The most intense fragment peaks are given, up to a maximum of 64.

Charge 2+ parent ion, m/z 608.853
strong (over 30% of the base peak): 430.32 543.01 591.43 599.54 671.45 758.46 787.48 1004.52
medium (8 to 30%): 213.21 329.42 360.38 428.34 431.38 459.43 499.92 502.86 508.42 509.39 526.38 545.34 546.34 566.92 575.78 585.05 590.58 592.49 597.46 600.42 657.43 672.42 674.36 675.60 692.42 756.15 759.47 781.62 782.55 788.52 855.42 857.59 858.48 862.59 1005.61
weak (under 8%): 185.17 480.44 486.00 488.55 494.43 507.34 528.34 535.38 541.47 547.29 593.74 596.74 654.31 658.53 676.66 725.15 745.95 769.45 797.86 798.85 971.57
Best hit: VIFVSGALPGEK - 0.95
PTMs: none; Chemical formula: C57H93N13O16; Calculated monoisotopic mass: 1215.6863 Da; Share of listed intensity explained: 53%; Cleavages seen: 6 of 11
What each peak is: 430.32 y4; 671.45 y7; 758.46 y8; 857.59 y9; 1004.52 y10; 502.86 y10^2; 213.21 b2; 360.38 b3; 459.43 b4; 546.34 b5; 674.36 b7; 787.48 b8; 526.38 y5-NH3; 597.46 y6-NH3; 654.31 y7-NH3; 528.34 b5-H2O; 769.45 b8-H2O; 185.17 a2; 599.54 parent-H2O^2; 547.29 b5 isotope; 672.42 y7 isotope; 759.47 y8 isotope; 788.52 b8 isotope; 858.48 y9 isotope; 1005.61 y10 isotope

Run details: The study covers Bathymodiolus thermophilus and Bathymodiolus azoricus. Experimental condition: material: gill tissue. Proteolysis: trypsin. Low-resolution MS/MS; allow 0.5 m/z on fragment masses.